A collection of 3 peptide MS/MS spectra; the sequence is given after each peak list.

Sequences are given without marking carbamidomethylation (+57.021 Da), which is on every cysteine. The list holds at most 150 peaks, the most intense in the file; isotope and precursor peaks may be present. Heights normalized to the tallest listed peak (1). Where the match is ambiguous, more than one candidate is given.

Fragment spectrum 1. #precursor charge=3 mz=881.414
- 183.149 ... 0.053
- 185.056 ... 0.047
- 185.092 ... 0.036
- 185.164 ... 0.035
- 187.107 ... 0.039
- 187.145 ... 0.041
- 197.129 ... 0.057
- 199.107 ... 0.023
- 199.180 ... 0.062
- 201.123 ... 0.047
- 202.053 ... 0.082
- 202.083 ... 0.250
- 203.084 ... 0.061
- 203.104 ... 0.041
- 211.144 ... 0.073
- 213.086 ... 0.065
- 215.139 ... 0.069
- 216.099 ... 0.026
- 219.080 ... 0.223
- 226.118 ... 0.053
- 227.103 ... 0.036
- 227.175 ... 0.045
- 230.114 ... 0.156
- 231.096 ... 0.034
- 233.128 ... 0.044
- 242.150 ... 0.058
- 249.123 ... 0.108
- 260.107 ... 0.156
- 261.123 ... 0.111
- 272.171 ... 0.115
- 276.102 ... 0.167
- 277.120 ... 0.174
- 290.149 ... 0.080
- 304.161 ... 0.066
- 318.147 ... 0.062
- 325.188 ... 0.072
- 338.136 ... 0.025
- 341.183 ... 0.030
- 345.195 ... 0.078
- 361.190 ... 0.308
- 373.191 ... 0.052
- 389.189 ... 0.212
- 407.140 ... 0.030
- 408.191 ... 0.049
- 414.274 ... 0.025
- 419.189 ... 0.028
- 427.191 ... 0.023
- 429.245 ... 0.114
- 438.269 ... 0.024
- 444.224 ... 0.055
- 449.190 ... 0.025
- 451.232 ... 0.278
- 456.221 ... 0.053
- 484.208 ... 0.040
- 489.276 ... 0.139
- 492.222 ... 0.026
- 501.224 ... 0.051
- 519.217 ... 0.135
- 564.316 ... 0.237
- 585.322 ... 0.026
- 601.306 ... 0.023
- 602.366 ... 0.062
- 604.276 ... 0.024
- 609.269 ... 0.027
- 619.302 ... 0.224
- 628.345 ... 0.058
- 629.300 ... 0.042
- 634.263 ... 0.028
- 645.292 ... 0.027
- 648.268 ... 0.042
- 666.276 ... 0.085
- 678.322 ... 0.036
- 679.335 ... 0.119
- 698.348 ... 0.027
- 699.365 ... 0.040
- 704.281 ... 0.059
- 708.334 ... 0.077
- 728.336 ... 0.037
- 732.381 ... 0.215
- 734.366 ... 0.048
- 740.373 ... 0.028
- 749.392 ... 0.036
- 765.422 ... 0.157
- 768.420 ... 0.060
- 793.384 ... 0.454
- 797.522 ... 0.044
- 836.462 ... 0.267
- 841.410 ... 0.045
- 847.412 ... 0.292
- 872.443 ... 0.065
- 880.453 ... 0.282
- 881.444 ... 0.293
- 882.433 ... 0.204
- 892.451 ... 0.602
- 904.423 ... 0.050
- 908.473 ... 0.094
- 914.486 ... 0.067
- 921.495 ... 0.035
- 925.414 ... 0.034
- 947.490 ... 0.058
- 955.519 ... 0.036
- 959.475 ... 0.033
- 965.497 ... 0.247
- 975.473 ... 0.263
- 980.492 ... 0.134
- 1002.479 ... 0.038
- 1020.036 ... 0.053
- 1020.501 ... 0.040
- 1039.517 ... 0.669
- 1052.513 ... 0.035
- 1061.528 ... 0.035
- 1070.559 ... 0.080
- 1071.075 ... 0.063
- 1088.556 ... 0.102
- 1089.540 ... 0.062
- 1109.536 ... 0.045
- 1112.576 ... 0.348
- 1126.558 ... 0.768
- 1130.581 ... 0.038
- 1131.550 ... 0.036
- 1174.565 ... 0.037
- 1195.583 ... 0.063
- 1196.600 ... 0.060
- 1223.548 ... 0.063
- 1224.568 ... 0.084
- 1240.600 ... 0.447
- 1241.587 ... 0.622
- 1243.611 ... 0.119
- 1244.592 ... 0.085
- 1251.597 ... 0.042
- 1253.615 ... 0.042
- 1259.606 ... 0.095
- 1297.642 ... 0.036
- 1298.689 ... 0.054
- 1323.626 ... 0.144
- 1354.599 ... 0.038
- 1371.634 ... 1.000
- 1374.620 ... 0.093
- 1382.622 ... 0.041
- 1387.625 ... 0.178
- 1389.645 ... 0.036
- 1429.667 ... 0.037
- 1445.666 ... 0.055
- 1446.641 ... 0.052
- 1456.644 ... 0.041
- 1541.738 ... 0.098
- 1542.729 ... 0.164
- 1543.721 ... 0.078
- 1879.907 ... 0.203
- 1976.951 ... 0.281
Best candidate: EEPYFPPPEGFTYLQDISLEDR, probability 90%
Cleavages seen: 9 of 21
Fragment ions:
| m/z | ion |
|---|---|
| 231.10 | a2 |
| 290.15 | y2 |
| 338.14 | b3-H2O |
| 419.19 | y3 |
| 619.30 | y5 |
| 648.27 | b5-H2O |
| 666.28 | b5 |
| 732.38 | y6 |
| 847.41 | y7 |
| 975.47 | y8 |
| 1070.56 | y9-H2O |
| 1088.56 | y9 |
| 1879.91 | y16 |
| 1976.95 | y17 |

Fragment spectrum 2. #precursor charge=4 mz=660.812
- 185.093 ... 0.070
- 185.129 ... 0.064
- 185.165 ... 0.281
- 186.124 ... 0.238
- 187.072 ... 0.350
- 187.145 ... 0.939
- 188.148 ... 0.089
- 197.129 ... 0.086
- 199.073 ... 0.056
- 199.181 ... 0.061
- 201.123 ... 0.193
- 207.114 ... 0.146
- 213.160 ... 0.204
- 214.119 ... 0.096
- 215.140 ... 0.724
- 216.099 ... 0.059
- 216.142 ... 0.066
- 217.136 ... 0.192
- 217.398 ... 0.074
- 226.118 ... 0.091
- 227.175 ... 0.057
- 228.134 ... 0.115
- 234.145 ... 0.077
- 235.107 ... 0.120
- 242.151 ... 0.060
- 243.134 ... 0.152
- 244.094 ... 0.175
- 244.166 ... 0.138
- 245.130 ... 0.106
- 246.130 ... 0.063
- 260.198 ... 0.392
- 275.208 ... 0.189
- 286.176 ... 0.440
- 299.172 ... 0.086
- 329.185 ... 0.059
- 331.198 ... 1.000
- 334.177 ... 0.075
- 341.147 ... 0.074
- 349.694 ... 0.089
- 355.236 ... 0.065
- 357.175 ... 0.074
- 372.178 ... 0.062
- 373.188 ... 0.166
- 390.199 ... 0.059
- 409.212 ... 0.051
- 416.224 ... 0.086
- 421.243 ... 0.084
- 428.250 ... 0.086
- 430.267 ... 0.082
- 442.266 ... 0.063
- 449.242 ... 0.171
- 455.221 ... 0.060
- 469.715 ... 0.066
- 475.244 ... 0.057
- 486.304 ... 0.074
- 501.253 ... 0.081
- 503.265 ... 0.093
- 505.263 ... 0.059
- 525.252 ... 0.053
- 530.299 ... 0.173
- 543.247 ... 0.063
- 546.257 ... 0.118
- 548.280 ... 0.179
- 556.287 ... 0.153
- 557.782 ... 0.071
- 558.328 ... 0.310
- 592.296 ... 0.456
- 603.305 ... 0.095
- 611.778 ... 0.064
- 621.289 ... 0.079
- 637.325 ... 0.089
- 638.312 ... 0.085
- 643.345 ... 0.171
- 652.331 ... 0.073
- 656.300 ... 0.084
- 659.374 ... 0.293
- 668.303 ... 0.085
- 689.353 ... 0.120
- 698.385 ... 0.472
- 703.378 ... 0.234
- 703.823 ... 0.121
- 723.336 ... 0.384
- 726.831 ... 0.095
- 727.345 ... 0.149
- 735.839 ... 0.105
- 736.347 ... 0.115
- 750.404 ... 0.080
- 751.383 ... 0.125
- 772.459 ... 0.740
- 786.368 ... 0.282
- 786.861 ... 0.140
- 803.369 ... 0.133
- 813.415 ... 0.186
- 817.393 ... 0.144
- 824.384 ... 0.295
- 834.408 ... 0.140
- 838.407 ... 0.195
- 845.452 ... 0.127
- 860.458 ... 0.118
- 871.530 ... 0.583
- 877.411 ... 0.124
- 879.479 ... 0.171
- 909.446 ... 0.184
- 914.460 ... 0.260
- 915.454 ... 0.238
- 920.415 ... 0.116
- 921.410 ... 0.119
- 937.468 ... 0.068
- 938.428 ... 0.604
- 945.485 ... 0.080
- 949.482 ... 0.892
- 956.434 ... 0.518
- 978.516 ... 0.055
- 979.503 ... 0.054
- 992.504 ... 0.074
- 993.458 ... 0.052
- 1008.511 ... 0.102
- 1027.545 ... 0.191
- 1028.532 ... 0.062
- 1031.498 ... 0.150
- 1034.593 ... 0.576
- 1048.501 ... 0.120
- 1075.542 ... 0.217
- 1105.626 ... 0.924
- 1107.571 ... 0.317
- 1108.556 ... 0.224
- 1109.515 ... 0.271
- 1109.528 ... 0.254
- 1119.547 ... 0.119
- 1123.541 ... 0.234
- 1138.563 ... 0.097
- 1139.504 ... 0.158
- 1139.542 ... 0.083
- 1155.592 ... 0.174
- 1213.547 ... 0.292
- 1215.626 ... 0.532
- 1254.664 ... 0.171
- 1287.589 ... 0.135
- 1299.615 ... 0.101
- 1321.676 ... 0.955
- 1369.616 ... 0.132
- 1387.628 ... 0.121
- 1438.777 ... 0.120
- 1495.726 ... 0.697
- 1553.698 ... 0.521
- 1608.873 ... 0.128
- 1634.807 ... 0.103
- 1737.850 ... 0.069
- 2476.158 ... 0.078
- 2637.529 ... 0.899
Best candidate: FPQDSLDAHQFTTTINTMSDDKK, probability 90%
Cleavages seen: 10 of 22
Fragment ions:
| m/z | ion |
|---|---|
| 217.14 | a2 |
| 245.13 | b2 |
| 275.21 | y2 |
| 373.19 | b3 |
| 469.72 | y8++ |
| 505.26 | y4 |
| 592.30 | y5 |
| 723.34 | y6 |
| 735.84 | b13-H2O++ |
| 736.35 | b13-H2O++ iso1 |
| 786.37 | b14-H2O++ |
| 824.38 | y7 |
| 920.42 | y8-H2O |
| 921.41 | y8-H2O iso1 |
| 938.43 | y8 |
| 1139.50 | b10 |
| 1369.62 | b12-H2O |
| 1387.63 | b12 |

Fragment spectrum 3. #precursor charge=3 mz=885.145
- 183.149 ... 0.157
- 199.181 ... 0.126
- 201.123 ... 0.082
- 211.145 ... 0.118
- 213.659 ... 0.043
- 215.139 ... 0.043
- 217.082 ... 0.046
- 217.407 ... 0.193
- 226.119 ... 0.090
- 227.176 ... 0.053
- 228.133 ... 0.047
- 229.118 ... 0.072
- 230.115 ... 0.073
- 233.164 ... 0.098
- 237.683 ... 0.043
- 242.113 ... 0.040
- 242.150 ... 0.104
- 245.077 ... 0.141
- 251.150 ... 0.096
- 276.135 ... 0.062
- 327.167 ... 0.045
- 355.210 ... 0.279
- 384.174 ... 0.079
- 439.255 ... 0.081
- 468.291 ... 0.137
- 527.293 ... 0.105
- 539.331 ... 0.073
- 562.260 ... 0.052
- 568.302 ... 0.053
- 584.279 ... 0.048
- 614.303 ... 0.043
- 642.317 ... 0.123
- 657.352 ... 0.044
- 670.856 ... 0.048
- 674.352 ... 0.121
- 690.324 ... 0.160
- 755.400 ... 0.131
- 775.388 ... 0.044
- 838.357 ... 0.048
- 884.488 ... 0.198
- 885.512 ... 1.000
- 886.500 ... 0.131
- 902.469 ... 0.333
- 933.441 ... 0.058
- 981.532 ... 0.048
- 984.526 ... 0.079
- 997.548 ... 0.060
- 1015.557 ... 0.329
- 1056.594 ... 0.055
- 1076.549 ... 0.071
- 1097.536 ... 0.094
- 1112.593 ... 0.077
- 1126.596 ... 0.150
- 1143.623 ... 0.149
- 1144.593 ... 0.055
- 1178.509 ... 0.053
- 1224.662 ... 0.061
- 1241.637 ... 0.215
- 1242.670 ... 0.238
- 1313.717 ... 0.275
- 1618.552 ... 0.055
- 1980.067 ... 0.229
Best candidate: LPQTSFPLLDEVAVQLFIDHATAK, probability 99%
Cleavages seen: 12 of 23
Fragment ions:
| m/z | ion |
|---|---|
| 183.15 | a2 |
| 199.18 | int. LL-CO |
| 201.12 | y2-NH3 |
| 211.15 | b2 |
| 217.08 | int. DE-CO |
| 226.12 | int. PQ |
| 227.18 | int. LL |
| 228.13 | int. VQ |
| 229.12 | int. LD |
| 230.12 | int. QT |
| 242.15 | int. QL |
| 245.08 | int. DE |
| 327.17 | int. PQT |
| 439.26 | int. PLLD |
| 527.29 | y5 |
| 642.32 | y6 |
| 657.35 | y12++ |
| 674.35 | b6 |
| 755.40 | y7 |
| 902.47 | y8 |
| 981.53 | y18-H2O++ |
| 997.55 | y9-H2O |
| 1015.56 | y9 |
| 1112.59 | b10 |
| 1126.60 | y10-NH3 |
| 1143.62 | y10 |
| 1224.66 | y11-H2O |
| 1241.64 | b11 |
| 1242.67 | y11 |
| 1313.72 | y12 |
| 1980.07 | y18 |

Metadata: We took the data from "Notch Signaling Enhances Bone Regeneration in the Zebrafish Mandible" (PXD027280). This sample is of Danio rerio origin. Recorded for this sample: material: regenerating mandible tissue. Protein digestion was performed with trypsin. What were the spectra measured on? Q Exactive HF. Peaks come from MaxQuant's processed lists, in which most multiply charged fragments are given as 1+.